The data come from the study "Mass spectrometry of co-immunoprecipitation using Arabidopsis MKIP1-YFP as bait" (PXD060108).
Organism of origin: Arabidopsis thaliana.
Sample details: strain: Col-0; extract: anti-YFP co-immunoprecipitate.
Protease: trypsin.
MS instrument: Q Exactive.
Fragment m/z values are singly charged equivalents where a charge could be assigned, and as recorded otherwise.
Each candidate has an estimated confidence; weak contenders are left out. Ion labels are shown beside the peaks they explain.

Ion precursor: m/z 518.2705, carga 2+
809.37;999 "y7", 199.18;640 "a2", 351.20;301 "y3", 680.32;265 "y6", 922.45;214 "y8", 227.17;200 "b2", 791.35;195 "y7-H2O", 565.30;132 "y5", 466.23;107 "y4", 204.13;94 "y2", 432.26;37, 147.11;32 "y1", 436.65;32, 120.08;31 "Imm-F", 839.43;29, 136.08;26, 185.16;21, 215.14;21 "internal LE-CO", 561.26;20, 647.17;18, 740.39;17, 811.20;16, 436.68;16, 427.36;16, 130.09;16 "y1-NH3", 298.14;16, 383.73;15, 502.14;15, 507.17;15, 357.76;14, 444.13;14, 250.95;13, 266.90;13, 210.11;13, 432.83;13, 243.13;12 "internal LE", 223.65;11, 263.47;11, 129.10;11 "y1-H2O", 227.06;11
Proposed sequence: LLEDVDFGK
Match confidence: 0.99
Could also be: none in contention
PTMs: none
Monoisotopic mass: 1034.5284 Da
Matched intensity: 89%
Backbone bonds with an ion: 8 of 8
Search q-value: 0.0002
Order not shown by the fragments: none